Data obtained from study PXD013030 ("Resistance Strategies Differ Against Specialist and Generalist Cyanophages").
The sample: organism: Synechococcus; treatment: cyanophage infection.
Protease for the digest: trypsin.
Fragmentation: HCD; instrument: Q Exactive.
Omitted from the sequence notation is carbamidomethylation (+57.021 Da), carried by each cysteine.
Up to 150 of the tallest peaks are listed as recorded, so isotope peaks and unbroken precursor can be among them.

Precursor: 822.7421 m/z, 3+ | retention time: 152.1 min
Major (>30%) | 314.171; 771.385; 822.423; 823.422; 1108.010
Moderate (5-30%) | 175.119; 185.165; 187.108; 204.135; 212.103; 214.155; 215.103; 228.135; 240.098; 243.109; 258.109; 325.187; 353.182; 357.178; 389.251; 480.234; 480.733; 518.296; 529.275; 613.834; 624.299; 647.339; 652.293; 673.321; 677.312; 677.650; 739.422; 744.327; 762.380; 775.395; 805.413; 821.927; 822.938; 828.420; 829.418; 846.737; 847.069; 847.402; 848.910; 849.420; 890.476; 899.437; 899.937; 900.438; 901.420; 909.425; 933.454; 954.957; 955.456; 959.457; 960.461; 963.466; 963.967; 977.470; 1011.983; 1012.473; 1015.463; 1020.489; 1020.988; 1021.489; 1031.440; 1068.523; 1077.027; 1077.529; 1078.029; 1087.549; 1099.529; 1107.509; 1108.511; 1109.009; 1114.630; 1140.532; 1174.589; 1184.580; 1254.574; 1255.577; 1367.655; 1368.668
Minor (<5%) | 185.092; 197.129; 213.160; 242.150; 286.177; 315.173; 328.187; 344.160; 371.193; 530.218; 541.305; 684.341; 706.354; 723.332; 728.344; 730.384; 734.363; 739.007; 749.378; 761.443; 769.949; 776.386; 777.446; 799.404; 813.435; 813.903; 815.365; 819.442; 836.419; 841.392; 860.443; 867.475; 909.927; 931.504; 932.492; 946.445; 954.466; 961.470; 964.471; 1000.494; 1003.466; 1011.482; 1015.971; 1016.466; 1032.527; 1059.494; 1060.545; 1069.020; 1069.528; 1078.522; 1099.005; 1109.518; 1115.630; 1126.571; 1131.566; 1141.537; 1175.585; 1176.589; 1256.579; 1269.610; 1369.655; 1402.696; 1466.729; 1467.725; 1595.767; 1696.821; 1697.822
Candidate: VDVLNQTTEVINYW[Oxidation]QEEGKGK
P(correct): 0.90
Other candidates: n/a
Mods: oxidation on W14; Formula: C108H168N28O38; Calculated monoisotopic mass: 2465.2074 Da; Share of listed intensity explained: 35%; Bonds covered: 17 of 20; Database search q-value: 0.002; Neutral mass: 2465.204 Da
Interpreted peaks: a2 = 187.11, y2 = 204.14, b2 = 215.10, a3 = 286.18, b3 = 314.17, b3 isotope = 315.17, DVL internal = 328.19, y4 = 389.25, y8-H2O++ = 480.23, y8-H2O++ isotope = 480.73, y5 = 518.30, b5 = 541.31, y6 = 647.34, y11++ = 684.34, y7 = 775.40, y14++ = 848.91, y15++ = 899.44, y15++ isotope = 899.94, y15++ 2nd isotope = 900.44, y16-H2O++ = 954.47, y16-NH3++ = 954.96, y16-NH3++ isotope = 955.46, y8-H2O = 959.46, y8-H2O isotope = 960.46, y8-H2O 2nd isotope = 961.47, y16++ = 963.47, y16++ isotope = 963.97, y16++ 2nd isotope = 964.47, y8 = 977.47, b9 = 1000.49, y17-H2O++ = 1011.48, y17-NH3++ = 1011.98, y17++ = 1020.49, y17++ isotope = 1020.99, y17++ 2nd isotope = 1021.49, y18-NH3++ = 1068.52, y18-NH3++ isotope = 1069.02, y18-NH3++ 2nd isotope = 1069.53, y18++ = 1077.03, y18++ isotope = 1077.53, y18++ 2nd isotope = 1078.03, y18++ 3rd isotope = 1078.52, y19++ = 1126.57, y9 = 1140.53, y9 isotope = 1141.54, y10 = 1254.57, y10 isotope = 1255.58, y10 2nd isotope = 1256.58, y11 = 1367.66, y11 isotope = 1368.67, y12 = 1466.73, y12 isotope = 1467.73, y13 = 1595.77, y14 = 1696.82, y14 isotope = 1697.82